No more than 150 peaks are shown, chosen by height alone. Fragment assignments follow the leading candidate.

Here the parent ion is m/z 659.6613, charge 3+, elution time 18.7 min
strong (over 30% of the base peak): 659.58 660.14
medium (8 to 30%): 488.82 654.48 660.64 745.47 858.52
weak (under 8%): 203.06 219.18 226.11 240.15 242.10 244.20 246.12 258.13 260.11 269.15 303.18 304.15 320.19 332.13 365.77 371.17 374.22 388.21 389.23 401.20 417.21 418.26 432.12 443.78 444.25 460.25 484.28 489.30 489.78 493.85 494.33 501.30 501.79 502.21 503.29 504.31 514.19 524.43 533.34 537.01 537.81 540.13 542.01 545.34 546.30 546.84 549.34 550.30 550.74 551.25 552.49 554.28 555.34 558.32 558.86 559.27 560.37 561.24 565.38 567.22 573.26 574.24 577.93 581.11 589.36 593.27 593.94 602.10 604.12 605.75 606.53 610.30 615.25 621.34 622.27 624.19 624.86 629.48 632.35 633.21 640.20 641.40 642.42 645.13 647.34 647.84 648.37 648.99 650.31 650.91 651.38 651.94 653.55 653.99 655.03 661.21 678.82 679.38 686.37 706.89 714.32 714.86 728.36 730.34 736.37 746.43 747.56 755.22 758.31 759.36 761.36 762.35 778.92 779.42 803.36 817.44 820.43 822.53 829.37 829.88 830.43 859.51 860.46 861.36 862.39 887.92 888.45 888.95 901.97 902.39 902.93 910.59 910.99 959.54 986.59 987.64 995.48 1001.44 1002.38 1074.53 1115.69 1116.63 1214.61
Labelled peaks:
ion	m/z
y3 +NER	418.26
y4 +F	565.38
y8++	488.82
y10++ +QD	610.30
y11++ +H	678.82
y12++ +A	714.32
y13++ +E	778.92
y14++ +T	829.37
b2 +YR	320.19
b4 +TE	550.30
b5 +A	621.34
b6 +H	758.31
b8 +QD	1001.44
b8++	501.30
b9++ +V	550.74
b12++ +VGR	706.89
b15++ +FNE	901.97
parent-H2O+++	653.99
b6 iso1	759.36
b8 iso1	1002.38
Proposed sequence: YRTEAHQDVVGRFNER
Confidence: confident
Modified residues: none; Calculated monoisotopic mass: 1975.9613 Da; Share of listed intensity explained: 11%; Cleavages seen: 10 of 15; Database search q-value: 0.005; From protein: RNA cytidine acetyltransferase (NAT10, Q9H0A0); Protein positions: 171-186; Species: Homo sapiens

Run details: The material is from Homo sapiens. Sample details: strain: HEK293A; material: cells; genotype: co-transfected NTD-RRP1B and CTD-PP1g split TurboID; treatment: biotin labeling; time: 4 h biotin labeling; extract: streptavidin affinity purification, on-bead digestion. Proteins were subjected to digestion with trypsin. Acquisition: HCD on LTQ Orbitrap. Expect fragment mass errors of up to 0.5 m/z.